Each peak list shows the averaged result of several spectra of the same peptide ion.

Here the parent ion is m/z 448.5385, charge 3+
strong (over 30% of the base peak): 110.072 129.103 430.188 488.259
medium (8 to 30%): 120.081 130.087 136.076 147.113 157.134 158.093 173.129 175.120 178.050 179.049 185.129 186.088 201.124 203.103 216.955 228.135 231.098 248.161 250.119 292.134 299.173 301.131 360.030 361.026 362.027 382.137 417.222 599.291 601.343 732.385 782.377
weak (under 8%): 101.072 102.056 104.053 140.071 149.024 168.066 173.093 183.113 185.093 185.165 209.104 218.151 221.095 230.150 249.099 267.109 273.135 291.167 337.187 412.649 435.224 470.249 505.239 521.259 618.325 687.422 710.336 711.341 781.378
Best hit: TEDEHMIAGNAR, 99%
Mods: none
Elemental formula: C53H86N18O21S
Calculated mass: 1342.5936 Da
Matched intensity: 28%
Cleavages seen: 7 of 11
Order not shown by the fragments: T1-E2, D3-E4, G9-A11
Explained peaks: 110.07 [imm. H] | 488.26 [y5] | 601.34 [y6] | 732.39 [y7] | 175.12 [y1] | 203.10 [a2] | 382.14 [internal DEH] | 417.22 [y4] | 231.10 [b2] | 158.09 [y1-NH3] | 435.22 [y8^2] | 104.05 [imm. M] | 102.06 [imm. E]

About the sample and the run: Origin (species): Escherichia coli. The peptide ions were fragmented by HCD.